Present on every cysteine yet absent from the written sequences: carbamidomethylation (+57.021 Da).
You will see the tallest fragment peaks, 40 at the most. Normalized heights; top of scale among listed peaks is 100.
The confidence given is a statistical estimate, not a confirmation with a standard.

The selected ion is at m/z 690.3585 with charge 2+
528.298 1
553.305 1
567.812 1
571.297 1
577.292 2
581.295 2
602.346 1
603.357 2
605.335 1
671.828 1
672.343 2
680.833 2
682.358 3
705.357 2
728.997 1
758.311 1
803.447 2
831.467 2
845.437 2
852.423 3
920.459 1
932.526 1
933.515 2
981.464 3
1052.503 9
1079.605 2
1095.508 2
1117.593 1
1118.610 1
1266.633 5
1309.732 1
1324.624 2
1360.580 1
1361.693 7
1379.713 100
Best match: IK[+86.0368]AEFQSLDSR (prob. 0.40)
Measured neutral mass: 1378.702 Da
Matched peaks: parent = 1379.713, y9 = 1052.503, y10 = 1266.633, y7 = 852.423, y8 = 981.464, y6 = 705.357, y5 = 577.292, b4 = 528.298

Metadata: organism=Mus musculus. Conditions of this sample: material: kidney. Digestion: trypsin. MS instrument: timsTOF Pro. The software merged each recognised isotope cluster into one peak at charge 1.